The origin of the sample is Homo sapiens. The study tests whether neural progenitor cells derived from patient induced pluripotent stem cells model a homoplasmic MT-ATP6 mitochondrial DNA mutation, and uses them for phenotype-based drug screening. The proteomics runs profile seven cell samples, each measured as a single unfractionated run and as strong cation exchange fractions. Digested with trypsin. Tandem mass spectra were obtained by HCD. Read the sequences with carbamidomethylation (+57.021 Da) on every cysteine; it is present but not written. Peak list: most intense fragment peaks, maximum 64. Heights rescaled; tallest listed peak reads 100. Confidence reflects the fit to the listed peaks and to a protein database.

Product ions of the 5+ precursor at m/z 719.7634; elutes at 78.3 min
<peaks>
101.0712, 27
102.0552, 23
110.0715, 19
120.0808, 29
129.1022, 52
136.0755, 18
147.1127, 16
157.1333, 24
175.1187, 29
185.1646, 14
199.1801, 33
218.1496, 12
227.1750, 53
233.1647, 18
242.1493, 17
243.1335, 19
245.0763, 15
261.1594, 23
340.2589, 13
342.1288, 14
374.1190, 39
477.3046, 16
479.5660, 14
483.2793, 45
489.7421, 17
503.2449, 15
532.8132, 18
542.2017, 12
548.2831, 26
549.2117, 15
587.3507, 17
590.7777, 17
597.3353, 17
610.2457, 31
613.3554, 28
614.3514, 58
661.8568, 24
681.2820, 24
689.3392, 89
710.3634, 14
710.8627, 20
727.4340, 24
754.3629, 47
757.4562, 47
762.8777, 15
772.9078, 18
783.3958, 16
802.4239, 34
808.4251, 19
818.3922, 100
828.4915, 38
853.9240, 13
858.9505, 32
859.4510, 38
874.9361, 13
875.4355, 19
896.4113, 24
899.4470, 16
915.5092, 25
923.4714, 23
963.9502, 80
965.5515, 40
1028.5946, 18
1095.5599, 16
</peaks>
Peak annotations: Q immonium (101.07), E immonium (102.06), H immonium (110.07), y1+ (175.12), internal-III (340.26), internal-PED (342.13), b13+++ (479.57), b14+++ (503.24), b10++ (548.28), y5+ (689.34), b14++ (754.36), y13++ (772.91), y6+ (802.42), y14++ (808.43), b15++ (818.39), y15++ (858.95), y15++ iso1 (859.45), b16++ (874.94), b16++ iso1 (875.44), y7+ (915.51), y16++ (923.47), y8+ (1028.59), b10+ (1095.56)
Likeliest peptide: KAMKDGVHDIPEDAQLETAENSSVIIIPECKR picked at isotope +1
ID confidence: 0.90
Calculated mass: 3592.7865 Da | Protein: Titin (TTN, Q8WZ42) | Protein positions: 16779-16810 | Organism: Homo sapiens | Measured neutral mass: 3593.781 Da (M+1 peak)